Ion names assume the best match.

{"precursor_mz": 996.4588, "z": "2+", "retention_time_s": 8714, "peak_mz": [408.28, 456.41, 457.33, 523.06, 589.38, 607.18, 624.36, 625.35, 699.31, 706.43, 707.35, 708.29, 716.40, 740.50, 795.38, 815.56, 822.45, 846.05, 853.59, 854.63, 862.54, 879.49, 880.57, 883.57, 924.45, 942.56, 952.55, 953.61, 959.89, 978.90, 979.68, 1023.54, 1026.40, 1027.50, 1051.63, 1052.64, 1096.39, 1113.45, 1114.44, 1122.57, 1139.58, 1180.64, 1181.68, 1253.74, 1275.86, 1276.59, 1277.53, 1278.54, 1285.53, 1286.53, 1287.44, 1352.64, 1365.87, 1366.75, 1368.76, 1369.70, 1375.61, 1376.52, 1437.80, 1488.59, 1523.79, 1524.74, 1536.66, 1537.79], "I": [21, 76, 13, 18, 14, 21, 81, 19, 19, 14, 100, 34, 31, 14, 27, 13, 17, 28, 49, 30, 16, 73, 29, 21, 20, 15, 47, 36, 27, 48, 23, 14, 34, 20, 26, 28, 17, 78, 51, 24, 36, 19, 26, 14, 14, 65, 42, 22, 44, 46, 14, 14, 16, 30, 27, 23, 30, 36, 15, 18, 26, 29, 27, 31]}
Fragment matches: y3 at 408.28, a5 at 589.38, b6-NH3 at 699.31, y6 at 707.35, y6 M+1 at 708.29, b6 at 716.40, y7 at 822.45, y8 or b7 at 879.49, y9 at 1026.40, y9 M+1 at 1027.50, y10 at 1113.45, y10 M+1 at 1114.44, y11 at 1276.59, y11 M+1 at 1277.53, b11 at 1285.53, y12 at 1375.61, y13 at 1488.59
Best hit: LNEM(+15.99)IVYSFGDPSN(+0.98)NFK [0.65]; LNEM(+15.99)IVYSFGDPSNN(+0.98)FK [0.30]

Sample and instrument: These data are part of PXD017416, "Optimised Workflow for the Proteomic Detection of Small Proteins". Sample conditions: organism: Bacillus subtilis; strain: 168 trp+; material: cells; extract: Arg-C digest; method: LTQ Orbitrap Elite, CID. Peptide fragmentation: CID. Low-resolution MS/MS; allow 0.5 m/z on fragment masses.